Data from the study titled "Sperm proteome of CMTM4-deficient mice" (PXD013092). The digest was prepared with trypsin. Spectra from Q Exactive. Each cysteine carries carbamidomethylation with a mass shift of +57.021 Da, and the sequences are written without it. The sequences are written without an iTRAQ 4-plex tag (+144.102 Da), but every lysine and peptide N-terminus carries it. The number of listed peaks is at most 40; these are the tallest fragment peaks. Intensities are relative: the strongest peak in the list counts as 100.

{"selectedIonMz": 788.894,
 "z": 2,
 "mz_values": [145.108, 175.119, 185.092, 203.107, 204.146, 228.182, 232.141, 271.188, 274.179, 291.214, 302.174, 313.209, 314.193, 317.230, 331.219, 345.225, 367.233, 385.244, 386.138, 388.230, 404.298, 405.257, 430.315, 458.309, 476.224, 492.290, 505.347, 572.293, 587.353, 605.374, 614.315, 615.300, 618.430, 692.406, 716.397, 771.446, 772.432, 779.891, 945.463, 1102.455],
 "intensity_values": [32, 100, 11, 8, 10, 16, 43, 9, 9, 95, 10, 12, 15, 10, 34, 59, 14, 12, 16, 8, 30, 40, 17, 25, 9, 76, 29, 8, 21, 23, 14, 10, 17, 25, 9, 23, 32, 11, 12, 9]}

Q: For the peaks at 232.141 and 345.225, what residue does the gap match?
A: Measured gap 113.084 versus residue mass 113.084: a match to leucine or isoleucine (L/I).

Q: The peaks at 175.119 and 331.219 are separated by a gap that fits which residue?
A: The gap comes to 156.100. The residue that fits is arginine (R), residue mass 156.101.

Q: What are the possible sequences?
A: SLIEEGGDWDRR
Confidence: very high, 99%

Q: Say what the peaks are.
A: {"145.11": "intact tag", "175.12": "y1", "204.15": "a1", "232.14": "b1", "313.21": "y2-H2O", "314.19": "y2-NH3", "317.23": "a2", "331.22": "y2", "345.23": "b2", "430.32": "a3", "458.31": "b3", "587.35": "b4", "614.32": "y4-H2O", "615.30": "y4-NH3", "716.40": "b5", "779.89": "parent-H2O++", "945.46": "b8", "1102.46": "y9-NH3"}

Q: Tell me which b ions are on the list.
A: b1, b2, b3, b4, b5 and b8.

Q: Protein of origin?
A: 26S proteasome non-ATPase regulatory subunit 6 (Psmd6, Q99JI4), residues 166 to 177.

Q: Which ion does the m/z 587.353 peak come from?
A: You are looking at b4 at m/z 587.353, which corresponds to the first 4 residues (SLIE), charge 1+.

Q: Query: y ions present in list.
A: y1 and y2.